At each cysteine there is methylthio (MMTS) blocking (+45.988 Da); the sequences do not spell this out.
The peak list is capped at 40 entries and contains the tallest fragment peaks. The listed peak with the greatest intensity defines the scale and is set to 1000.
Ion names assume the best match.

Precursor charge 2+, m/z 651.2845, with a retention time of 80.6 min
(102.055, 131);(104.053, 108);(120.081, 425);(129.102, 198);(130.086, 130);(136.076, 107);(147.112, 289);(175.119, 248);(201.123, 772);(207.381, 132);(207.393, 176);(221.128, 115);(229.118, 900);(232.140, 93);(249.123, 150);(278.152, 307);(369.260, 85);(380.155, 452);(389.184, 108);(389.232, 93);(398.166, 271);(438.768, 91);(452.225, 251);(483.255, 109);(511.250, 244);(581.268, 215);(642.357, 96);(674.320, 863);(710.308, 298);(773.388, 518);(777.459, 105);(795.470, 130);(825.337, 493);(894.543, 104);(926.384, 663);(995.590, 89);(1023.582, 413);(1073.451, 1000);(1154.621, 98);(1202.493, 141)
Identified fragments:
* 1073.451 = y_9
* 229.118 = b_2
* 201.123 = a_2
* 926.384 = y_8
* 825.337 = y_7
* 120.081 = imm(F)
* 710.308 = y_6
* 452.225 = y_4
* 175.119 = y_1
* 581.268 = y_5
* 249.123 = internal FT
* 1202.493 = y_10
* 102.055 = imm(E)
* 221.128 = internal FT-CO
* 136.076 = imm(Y)
* 232.140 = y_2
Top hit: VEFTDEEGYGR
Confidence in the match: near certain, 99%
PTMs: none
Formula: C56H80N14O22
Calculated mass: 1300.5572 Da
Intensity explained: 54%
From protein: Splicing factor 3A subunit 3 (Sf3a3, Q9D554)
Protein positions: 128-138
Taxon: Mus musculus
Precursor neutral mass: 1300.554 Da
Residues the ladder does not order: G8-Y9

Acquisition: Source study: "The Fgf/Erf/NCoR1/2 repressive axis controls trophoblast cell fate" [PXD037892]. The specimen is from Mus musculus. The proteins were cleaved with trypsin. Ions fragmented via HCD.